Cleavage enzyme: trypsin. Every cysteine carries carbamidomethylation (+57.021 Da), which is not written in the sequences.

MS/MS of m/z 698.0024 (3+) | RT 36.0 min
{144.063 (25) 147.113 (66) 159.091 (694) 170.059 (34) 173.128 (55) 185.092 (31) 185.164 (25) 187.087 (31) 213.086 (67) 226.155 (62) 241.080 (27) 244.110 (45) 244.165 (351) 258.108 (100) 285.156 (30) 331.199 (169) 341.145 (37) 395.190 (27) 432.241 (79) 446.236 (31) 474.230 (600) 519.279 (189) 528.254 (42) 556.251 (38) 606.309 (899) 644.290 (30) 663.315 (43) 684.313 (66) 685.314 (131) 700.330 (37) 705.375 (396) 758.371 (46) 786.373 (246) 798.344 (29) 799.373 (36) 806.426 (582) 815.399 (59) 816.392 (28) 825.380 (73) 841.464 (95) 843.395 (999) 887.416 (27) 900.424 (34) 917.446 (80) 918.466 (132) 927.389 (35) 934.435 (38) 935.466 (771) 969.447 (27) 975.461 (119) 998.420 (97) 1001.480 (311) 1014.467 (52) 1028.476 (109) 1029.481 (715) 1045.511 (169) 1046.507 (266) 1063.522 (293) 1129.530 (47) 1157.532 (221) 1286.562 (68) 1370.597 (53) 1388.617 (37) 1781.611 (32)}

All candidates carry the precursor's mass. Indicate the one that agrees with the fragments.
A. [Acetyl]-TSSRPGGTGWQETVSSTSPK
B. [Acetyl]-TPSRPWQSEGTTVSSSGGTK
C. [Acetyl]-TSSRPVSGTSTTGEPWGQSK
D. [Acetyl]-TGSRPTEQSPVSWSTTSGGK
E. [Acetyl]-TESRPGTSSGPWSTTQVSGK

A - [Acetyl]-TSSRPGGTGWQETVSSTSPK. The matched b and y ions number 17 for A, 3 for B, 3 for C, 2 for D and 2 for E.

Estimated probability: 99%
Peak assignments:
b1: 144.063
y1: 147.113
imm(W): 159.091
internal SP: 185.092
b2-H2O: 213.086
y2-H2O: 226.155
internal GW: 244.110
y2: 244.165
internal QE: 258.108
y3: 331.199
y4: 432.241
a4: 446.236
b4: 474.230
y5: 519.279
internal PGGTGW: 556.251
y6: 606.309
y7: 705.375
b8: 786.373
y8: 806.426
a9: 815.399
b9-H2O: 825.380
b9: 843.395
y9-H2O: 917.446
y9: 935.466
a10: 1001.480
b10: 1029.481
y10-H2O: 1045.511
y10-NH3: 1046.507
y10: 1063.522
a11: 1129.530
b11: 1157.532
b12: 1286.562
b13-NH3: 1370.597